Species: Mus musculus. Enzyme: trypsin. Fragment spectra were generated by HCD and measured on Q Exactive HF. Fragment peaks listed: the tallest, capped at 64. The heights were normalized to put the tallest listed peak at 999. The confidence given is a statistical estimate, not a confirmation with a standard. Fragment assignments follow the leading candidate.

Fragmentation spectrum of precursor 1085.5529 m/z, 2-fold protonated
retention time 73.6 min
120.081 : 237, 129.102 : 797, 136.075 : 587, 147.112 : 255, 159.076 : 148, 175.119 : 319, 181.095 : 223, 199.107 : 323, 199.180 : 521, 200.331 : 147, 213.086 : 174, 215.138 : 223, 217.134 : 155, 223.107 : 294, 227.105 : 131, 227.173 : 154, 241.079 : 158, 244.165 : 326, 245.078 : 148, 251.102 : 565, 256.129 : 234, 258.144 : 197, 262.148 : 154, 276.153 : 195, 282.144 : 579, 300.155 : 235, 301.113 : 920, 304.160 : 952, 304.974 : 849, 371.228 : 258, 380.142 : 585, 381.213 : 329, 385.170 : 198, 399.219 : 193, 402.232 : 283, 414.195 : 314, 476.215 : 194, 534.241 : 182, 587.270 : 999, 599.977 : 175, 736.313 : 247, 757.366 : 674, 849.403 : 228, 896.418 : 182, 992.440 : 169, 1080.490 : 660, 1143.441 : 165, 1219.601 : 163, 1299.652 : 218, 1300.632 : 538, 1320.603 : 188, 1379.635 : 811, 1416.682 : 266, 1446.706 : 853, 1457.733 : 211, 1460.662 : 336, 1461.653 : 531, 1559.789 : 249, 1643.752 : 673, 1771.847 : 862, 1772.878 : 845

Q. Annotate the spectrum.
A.
ion	m/z
y1 +R	175.119
y2 +E	304.160
y5 +GPE	587.270
y8 +PPD	896.418
y10 +PS	1080.490
y14	1446.706
y15 +L	1559.789
b2 +TP	199.107
b3 +T	300.155
b4 +V	399.219
b2-H2O	181.095
b3-H2O	282.144
b4-H2O	381.213
a4	371.228

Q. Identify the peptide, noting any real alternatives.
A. TPTVPDLPGVLPSPPDGPEER - 99%

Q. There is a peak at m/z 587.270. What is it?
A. m/z: 587.270 | Ion: y5 | Description: the last 5 residues (GPEER), charge 1+

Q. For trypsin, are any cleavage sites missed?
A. No missed cleavages.